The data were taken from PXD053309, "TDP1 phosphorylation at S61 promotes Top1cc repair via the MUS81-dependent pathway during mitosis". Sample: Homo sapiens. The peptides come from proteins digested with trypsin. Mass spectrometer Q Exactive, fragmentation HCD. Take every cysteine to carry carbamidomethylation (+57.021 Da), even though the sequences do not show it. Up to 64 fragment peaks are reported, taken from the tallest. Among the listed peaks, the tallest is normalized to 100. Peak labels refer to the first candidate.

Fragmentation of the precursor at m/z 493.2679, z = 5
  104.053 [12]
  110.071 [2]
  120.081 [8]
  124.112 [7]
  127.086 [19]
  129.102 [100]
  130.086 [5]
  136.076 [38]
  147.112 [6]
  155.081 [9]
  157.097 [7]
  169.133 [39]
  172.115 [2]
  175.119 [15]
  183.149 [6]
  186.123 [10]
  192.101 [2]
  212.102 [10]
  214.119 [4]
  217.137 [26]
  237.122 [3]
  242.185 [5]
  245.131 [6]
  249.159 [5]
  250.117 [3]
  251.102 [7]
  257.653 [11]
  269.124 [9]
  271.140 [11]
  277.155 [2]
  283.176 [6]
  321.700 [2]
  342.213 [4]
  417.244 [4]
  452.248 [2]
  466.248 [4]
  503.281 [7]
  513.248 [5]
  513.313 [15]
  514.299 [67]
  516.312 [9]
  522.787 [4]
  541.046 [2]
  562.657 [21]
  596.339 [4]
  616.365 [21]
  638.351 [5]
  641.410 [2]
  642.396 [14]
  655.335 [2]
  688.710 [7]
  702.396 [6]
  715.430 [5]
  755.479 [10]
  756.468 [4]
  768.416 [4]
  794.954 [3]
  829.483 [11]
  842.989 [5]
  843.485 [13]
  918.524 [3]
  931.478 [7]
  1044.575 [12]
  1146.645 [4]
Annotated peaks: {"175.119": "y1+ +R", "417.244": "y3+ +IQ[Deamidated]", "514.299": "y4+ +P", "257.653": "y4++", "642.396": "y5+ +K", "321.700": "y5++", "755.479": "y6+ +L", "516.312": "y8++ +LY", "1146.645": "y9+ +D", "638.351": "y10++ +E", "702.396": "y11++ +K", "794.954": "y13++ +GK", "843.485": "y14++ +P", "562.657": "y14+++", "596.339": "y15+++ +T", "688.710": "y17+++ +NY", "245.131": "b2+ +IM", "513.248": "b5+ +GPN", "217.137": "a2+", "127.086": "int(GP-CO)", "155.081": "int(GP)", "186.123": "int(GK)", "212.102": "int(PN)", "242.185": "int(LK)", "249.159": "int(LY-CO)", "269.124": "int(GPN)", "277.155": "int(LY)", "283.176": "int(PGK)", "104.053": "imm M", "136.076": "imm Y"}
Peptide matches:
  IMGPNYTPGKKEDLYLKPIQ[Deamidated]R [very strong, 98%]
Theoretical neutral mass: 2461.3039 Da
Protein: Elongation factor 2 (EEF2, P13639)
Residues: 429-449
Species: Homo sapiens
Observed mass: 2461.303 Da
Residues the ladder does not order: I1-M2, G3-P4, G9-K10, L14-Y15, I19-Q20